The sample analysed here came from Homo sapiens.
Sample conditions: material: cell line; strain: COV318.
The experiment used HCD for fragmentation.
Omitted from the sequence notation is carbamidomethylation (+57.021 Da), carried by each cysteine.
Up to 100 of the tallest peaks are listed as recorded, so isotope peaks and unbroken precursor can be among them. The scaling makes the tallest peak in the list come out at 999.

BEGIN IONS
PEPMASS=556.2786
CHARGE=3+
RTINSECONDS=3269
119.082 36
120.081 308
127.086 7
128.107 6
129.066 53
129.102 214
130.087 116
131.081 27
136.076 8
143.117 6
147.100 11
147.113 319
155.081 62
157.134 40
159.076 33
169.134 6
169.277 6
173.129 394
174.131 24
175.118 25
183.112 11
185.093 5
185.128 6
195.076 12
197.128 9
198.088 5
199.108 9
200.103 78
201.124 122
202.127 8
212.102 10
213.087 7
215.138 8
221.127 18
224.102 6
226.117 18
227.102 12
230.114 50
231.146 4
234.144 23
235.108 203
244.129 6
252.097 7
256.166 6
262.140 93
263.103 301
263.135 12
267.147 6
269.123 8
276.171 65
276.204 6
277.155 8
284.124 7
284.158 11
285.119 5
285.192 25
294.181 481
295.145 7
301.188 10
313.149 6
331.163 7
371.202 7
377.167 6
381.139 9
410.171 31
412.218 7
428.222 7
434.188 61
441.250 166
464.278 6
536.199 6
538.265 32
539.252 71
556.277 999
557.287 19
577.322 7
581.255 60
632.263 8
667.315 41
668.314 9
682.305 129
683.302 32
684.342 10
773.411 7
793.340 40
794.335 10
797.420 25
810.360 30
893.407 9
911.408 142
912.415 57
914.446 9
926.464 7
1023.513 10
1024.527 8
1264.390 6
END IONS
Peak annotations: 120.081 is imm F, 129.066 is b2, 129.102 is y1-18, 130.087 is y1-17, 147.113 is y1, 200.103 is b3, 244.129 is y2-18, 262.140 is y2, 313.149 is int. N[+0.9840]KS-18, 331.163 is int. N[+0.9840]KS, 377.167 is y3, 434.188 is y4, 556.277 is prec^3, 581.255 is y5, 682.305 is y6, 683.302 is y6 isotope, 793.340 is y7-17, 810.360 is y7, 893.407 is y8-18, 911.408 is y8, 912.415 is y8 isotope
Peptide: AGALN[+0.9840]KSLTQTFGDDK [fairly high]
PTMs: deamidation on N5 | Molecular formula: C71H115N19O27 | Theoretical neutral mass: 1665.8210 Da | Taxon: Homo sapiens | Neutral mass: 1665.814 Da | Order not shown by the fragments: A1-G2, L4-L8